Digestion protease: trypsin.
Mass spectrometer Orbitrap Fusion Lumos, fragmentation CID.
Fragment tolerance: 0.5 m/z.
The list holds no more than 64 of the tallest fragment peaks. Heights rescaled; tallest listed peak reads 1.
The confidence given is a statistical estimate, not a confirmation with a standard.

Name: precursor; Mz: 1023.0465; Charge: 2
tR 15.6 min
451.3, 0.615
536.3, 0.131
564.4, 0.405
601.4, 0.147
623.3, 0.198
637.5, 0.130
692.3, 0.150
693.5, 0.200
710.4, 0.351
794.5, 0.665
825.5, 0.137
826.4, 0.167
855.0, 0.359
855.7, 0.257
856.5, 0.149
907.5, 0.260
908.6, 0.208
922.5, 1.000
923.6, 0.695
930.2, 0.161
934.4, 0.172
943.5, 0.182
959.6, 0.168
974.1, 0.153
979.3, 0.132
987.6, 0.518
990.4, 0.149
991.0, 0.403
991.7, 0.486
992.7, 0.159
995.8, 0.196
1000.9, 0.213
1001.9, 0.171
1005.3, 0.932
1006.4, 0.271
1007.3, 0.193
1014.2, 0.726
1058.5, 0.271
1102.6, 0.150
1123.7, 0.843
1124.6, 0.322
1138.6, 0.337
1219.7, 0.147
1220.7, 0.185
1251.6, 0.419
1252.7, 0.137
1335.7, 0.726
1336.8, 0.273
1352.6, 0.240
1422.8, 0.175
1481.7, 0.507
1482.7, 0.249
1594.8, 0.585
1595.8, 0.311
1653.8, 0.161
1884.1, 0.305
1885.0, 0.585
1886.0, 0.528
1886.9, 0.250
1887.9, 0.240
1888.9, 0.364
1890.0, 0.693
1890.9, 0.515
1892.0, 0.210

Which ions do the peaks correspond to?
451.3 is y1 +K[TMTpro], 564.4 is y2 +L, 693.5 is y3 +E, 794.5 is y4 +T, 907.5 is y5 +I, 1123.7 is y7 +SE, 1335.7 is y9 +PD, 1422.8 is y10 +S, 1653.8 is y13 +GSS, 536.3 is b3 +[TMTpro]-SGS, 623.3 is b4 +S, 710.4 is b5 +S, 922.5 is b7 +PD, 1138.6 is b9 +SE, 1251.6 is b10 +I, 1352.6 is b11 +T, 1481.7 is b12 +E, 1594.8 is b13 +L, 1220.7 is y8-18, 692.3 is b5-18, 1014.2 is precursor-18^2, 923.6 is b7 isotope, 1124.6 is y7 isotope, 1252.7 is b10 isotope, 1336.8 is y9 isotope, 1482.7 is b12 isotope, 1595.8 is b13 isotope

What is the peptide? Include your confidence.
[TMTpro]-SGSSSPDSEITELK[TMTpro], very high, 99%

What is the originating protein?
CTP synthase 1 (CTPS1, P17812), residues 571 to 584.

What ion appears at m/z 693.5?
m/z 693.5: y3, the last 3 residues (ELK), charge 1+.

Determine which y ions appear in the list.
y1, y2, y3, y4, y5, y7, y9, y10 and y13.

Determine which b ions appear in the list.
b3, b4, b5, b7, b9, b10, b11, b12 and b13.